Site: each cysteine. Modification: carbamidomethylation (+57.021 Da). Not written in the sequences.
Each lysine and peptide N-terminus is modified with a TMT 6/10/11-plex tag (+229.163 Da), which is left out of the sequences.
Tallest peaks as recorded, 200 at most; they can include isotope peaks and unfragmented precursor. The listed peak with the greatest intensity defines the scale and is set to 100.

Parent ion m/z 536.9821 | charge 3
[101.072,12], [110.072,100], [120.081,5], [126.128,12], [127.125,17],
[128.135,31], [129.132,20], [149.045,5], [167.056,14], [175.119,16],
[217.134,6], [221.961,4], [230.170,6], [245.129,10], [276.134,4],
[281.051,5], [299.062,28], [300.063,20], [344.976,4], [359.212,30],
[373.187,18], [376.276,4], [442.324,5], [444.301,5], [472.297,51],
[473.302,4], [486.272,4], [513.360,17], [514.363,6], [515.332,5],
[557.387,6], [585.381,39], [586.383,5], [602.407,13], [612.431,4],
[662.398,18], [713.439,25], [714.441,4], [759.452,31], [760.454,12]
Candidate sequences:
- ELLQHPFQIVR | firm
PTMs: only the fixed ones
Elemental formula: C72[13C]4H122N19[15N]O18
Calculated mass: 1607.9351 Da
Mass error: -6.6 ppm
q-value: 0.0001
From protein: Tudor domain-containing protein 1 (tdrd1, Q58EK5)
Species: Danio rerio
Order not fixed by the main ion series: Q8-V10
Marked peaks:
101.07  immonium Q
110.07  immonium H
120.08  immonium F
126.13  tag reporter
127.13  tag reporter
128.14  tag reporter
129.13  tag reporter
175.12  y1
217.13  int(PF-28)
230.17  whole tag
245.13  int(PF)
276.13  int(FQ)
359.21  b1
373.19  int(PFQ)
444.30  a2
472.30  b2
473.30  b2 iso1
486.27  int(PFQI)
515.33  y4
557.39  a3
585.38  b3
586.38  b3 iso1
662.40  y5
713.44  b4
714.44  b4 iso1
759.45  y6
760.45  y6 iso1

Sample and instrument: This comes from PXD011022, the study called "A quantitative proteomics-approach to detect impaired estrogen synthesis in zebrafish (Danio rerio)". The sample was sourced from Danio rerio. Tissue homogenized in urea/thiourea/CHAPS/TEAB; TCEP reduction, iodoacetamide alkylation, overnight trypsin digestion; TMT-6plex labelling and pooling; nanoLC gradient 5–95% acetonitrile, data-dependent acquisition on Q Exactive. Recorded for this sample: material: testis; time: 21 days exposure. Cleaved with trypsin. The mass spectrometer was Q Exactive.